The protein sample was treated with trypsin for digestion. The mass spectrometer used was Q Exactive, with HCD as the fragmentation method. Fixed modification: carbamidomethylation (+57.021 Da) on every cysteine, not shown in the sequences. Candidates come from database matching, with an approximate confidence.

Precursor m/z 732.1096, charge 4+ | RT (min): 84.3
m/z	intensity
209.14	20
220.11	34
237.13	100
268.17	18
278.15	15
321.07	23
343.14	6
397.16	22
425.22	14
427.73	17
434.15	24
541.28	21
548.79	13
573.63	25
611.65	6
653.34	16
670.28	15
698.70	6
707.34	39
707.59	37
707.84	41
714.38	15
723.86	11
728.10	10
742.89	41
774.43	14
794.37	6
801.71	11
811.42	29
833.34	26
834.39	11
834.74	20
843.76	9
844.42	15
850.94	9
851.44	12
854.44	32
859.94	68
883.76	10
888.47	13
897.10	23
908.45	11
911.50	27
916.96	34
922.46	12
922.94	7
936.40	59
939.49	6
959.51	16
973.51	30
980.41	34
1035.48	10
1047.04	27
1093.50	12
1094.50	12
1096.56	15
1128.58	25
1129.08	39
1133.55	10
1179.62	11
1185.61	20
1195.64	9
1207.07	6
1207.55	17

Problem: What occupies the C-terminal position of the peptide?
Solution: K (lysine).

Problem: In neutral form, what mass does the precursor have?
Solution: 2924.409 Da, which is the difference m/z − 1.00728 multiplied by 4.

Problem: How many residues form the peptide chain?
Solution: Length: 24 residues.

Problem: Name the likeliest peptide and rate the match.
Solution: VHCCLYFINPHGHGLRPVDVEFMK (99%)

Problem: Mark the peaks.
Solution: 278.15 (y2), 425.22 (y3), 714.38 (y12²⁺), 742.89 (y13²⁺), 811.42 (y14²⁺), 541.28 (y14³⁺), 859.94 (y15²⁺), 573.63 (y15³⁺), 916.96 (y16²⁺), 611.65 (y16³⁺), 973.51 (y17²⁺), 1047.04 (y18²⁺), 1128.58 (y19²⁺), 843.76 (y21³⁺), 897.10 (y22³⁺), 707.34 (y23⁴⁺), 237.13 (b2), 397.16 (b3), 670.28 (b5), 833.34 (b6), 980.41 (b7), 1093.50 (b8), 1207.55 (b9), 834.39 (b21³⁺), 850.94 (y15-H2O²⁺), 851.44 (y15-NH3²⁺), 908.45 (y16-NH3²⁺), 209.14 (a2), 321.07 (int(CC)), 434.15 (int(CCL)), 707.59 (y23⁴⁺ isotope), 707.84 (y23⁴⁺ 2nd isotope), 1094.50 (b8 isotope), 1129.08 (y19²⁺ isotope)